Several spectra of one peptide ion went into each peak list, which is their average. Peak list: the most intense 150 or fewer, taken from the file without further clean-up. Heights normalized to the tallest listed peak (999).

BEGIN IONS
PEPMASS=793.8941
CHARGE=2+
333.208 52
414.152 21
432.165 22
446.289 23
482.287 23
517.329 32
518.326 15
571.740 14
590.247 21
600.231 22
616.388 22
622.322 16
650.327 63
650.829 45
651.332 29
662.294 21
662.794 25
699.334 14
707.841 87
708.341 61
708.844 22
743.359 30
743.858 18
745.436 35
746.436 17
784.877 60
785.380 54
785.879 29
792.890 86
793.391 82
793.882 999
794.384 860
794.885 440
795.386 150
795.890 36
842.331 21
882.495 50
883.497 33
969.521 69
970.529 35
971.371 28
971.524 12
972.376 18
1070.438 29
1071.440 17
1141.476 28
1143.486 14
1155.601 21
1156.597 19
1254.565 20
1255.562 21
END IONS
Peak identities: 333.208 y3, 446.289 y4, 517.329 y5, 616.388 y6, 745.436 y7, 882.495 y8, 969.521 y9, 1155.601 y10, 650.327 y12^2, 707.841 y13^2, 743.359 y14^2, 432.165 b5, 842.331 b8, 971.371 b9, 1070.438 b10, 1141.476 b11, 1254.565 b12, 699.334 y13-NH3^2, 414.152 b5-H2O, 600.231 b6-H2O, 662.294 b13-H2O^2, 784.877 precursor-H2O^2, 793.882 precursor^2, 518.326 y5 isotope, 650.829 y12^2 isotope, 651.332 y12^2 2nd isotope, 662.794 b13-H2O^2 isotope, 708.341 y13^2 isotope, 708.844 y13^2 2nd isotope, 743.858 y14^2 isotope, 746.436 y7 isotope, 785.380 precursor-H2O^2 isotope, 785.879 precursor-H2O^2 2nd isotope, 794.384 precursor^2 isotope, 794.885 precursor^2 2nd isotope, 795.386 precursor^2 3rd isotope, 883.497 y8 isotope, 970.529 y9 isotope, 971.524 y9 2nd isotope, 972.376 b9 isotope, 1071.440 b10 isotope, 1156.597 y10 isotope, 1255.562 b12 isotope
Suggested sequence: TADGSWSHEVAISVK, probability 99%
Mods: none | Calculated monoisotopic mass: 1585.7736 Da | Bond coverage: 11 of 14 | Stretches of unproven order: G4-S5, S13-K15

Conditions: The specimen is from Zea mays. Method used for fragmentation: CID.